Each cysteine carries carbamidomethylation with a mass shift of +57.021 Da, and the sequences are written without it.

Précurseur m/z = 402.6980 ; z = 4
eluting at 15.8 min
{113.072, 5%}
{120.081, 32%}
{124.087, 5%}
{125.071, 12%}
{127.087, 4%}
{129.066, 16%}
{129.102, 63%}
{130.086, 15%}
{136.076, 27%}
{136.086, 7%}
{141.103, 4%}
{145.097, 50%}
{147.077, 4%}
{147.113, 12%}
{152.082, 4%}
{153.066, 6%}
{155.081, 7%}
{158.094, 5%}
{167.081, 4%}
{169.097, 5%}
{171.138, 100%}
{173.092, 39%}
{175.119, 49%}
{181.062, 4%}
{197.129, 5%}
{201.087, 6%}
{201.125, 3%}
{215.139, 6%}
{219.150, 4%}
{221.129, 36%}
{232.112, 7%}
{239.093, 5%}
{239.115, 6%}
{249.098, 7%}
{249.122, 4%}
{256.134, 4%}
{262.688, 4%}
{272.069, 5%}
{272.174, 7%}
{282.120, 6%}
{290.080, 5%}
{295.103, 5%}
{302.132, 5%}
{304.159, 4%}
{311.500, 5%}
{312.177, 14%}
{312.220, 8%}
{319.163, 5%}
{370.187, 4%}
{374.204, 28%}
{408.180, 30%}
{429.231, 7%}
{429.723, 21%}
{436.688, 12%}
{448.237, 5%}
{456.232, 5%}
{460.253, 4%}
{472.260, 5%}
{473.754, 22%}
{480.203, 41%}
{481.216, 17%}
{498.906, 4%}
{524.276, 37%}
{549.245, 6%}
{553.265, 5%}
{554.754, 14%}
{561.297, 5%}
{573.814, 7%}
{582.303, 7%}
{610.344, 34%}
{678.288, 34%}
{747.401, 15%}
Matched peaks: 175.119 = y1 +R | 312.177 = y2 +H | 610.344 = y5 +GLQ | 747.401 = y6 +H | 374.204 = y6²⁺ | 473.754 = y8²⁺ +AQ | 524.276 = y9²⁺ +T | 573.814 = y10²⁺ +V | 173.092 = b2 +TA | 302.132 = b3 +E | 158.094 = y1-NH3 | 429.723 = y7-NH3²⁺ | 155.081 = b2-H2O | 145.097 = a2
ID: TAECVTAQHGLQHR
How sure: 99%
Alternatives: -
Mods: only the fixed ones | Chemical formula: C65H106N24O22S | Precursor error: -0.3 ppm | Intensity explained: 33% | Bonds covered: 9 of 13 | Precursor neutral mass: 1606.763 Da

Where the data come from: The study covers Homo sapiens and Mus musculus. The sample: strain: hiPSC-derived induced neurons; material: induced neurons; time: 3 weeks; extract: postsynaptic density fraction. The digestion used trypsin. Mass spectrometer: Q Exactive. Fragmentation method: HCD.